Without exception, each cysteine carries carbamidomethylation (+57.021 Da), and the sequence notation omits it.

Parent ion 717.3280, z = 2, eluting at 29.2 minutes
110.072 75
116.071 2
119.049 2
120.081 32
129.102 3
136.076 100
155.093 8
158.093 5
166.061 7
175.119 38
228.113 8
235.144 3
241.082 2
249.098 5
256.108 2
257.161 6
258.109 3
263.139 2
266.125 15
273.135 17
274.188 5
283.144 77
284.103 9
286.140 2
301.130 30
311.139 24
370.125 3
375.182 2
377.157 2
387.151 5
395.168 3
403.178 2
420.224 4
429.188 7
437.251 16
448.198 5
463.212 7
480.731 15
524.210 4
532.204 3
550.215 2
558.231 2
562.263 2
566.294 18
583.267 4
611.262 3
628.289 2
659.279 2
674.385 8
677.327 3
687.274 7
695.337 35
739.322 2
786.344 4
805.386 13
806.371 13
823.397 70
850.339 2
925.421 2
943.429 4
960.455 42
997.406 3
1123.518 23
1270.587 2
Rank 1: YFYHQEEYVR
How sure: very high
Error: +0.2 ppm; Cleavages seen: 9 of 9; Order not fixed by the main ion series: none
Peak labels:
H immonium	110.072
F immonium	120.081
Y immonium	136.076
y1-NH3	158.093
y1	175.119
int YV-CO	235.144
y2-NH3	257.161
int QE	258.109
int YV	263.139
int HQ	266.125
int YH-CO	273.135
y2	274.188
a2	283.144
int YH	301.130
b2	311.139
int HQE-H2O	377.157
int QEE	387.151
int HQE	395.168
y3-NH3	420.224
int YHQ	429.188
y3	437.251
int FYH	448.198
y7 2+	480.731
int HQEE	524.210
int QEEY	550.215
int YHQE	558.231
y8 2+	562.263
y4	566.294
a4	583.267
b4	611.262
y5-H2O	677.327
y5	695.337
b5	739.322
y6-H2O	805.386
y6-NH3	806.371
y6	823.397
y7-NH3	943.429
y7	960.455
b7	997.406
y8	1123.518
y9	1270.587

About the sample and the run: Sampled organism(s): Homo sapiens. The sample: clinical group: histologically normal; time: adult; material: monocytes; extract: SDS-PAGE gel protein fractionation; method: gel fractionation, LTQ Orbitrap Velos; fraction: 15. Ion dissociation was performed by HCD.